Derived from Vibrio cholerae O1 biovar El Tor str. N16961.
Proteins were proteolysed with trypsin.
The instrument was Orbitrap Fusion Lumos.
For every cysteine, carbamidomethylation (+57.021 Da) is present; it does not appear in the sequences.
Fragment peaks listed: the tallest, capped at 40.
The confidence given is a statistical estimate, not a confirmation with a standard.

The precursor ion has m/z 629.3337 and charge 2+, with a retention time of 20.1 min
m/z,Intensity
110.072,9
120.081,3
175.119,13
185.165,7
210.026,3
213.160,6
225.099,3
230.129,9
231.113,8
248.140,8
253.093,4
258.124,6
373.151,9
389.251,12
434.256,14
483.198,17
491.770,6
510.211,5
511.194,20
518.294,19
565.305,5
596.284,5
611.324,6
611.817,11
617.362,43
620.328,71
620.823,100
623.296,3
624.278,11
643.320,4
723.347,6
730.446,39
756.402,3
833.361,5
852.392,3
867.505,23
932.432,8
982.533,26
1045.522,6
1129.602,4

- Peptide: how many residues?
  It contains 10 residues.

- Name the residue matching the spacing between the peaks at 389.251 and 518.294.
  They sit 129.043 apart, and that matches glutamate (E) (residue mass 129.043).

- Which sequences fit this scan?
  {"QFDHLVETLR": 0.99}

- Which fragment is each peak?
  110.072 is immonium H; 120.081 is immonium F; 175.119 is y1; 185.165 is internal LV-CO; 213.160 is internal LV; 225.099 is internal DH-CO; 248.140 is a2; 253.093 is internal DH; 258.124 is b2-H2O; 373.151 is b3-H2O; 389.251 is y3; 434.256 is y7^2+; 491.770 is y8^2+; 510.211 is b4-H2O; 511.194 is b4-NH3; 518.294 is y4; 565.305 is y9^2+; 617.362 is y5; 620.328 is precursor-H2O^2+; 620.823 is precursor-NH3^2+; 623.296 is b5-H2O; 624.278 is b5-NH3; 723.347 is b6-NH3; 730.446 is y6; 852.392 is b7-NH3; 867.505 is y7; 982.533 is y8; 1129.602 is y9

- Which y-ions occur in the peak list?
  y1, y3, y4, y5, y6, y7, y8 and y9.